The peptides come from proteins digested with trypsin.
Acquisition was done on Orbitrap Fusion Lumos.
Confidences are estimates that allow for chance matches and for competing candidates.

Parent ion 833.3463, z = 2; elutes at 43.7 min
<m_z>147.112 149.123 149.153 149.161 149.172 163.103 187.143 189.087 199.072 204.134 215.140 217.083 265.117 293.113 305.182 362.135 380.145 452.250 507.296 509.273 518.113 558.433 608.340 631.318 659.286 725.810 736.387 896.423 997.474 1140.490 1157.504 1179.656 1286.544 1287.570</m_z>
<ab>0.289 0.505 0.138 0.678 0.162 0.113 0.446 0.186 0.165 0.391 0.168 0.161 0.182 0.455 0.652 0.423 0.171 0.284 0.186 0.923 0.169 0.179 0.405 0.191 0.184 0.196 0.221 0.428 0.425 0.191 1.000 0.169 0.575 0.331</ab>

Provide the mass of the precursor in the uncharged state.
In daltons, 1664.678, from (m/z − 1.00728) × 2.

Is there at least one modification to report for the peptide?
Yes, it bears carbamidomethylation on C5 and carbamidomethylation on C7.

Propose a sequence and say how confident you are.
* DTYEC(cam)TC(cam)QVGFTGK, 99%

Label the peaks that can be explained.
1157.504 y10, 509.273 y5, 305.182 y3, 1286.544 y11, 293.113 int. YE, 896.423 y8, 997.474 y9, 362.135 b3-H2O, 608.340 y6, 204.134 y2, 147.112 y1, 452.250 y4, 736.387 y7, 1140.490 y10-NH3, 189.087 a2, 265.117 int. TY, 380.145 b3, 199.072 b2-H2O, 217.083 b2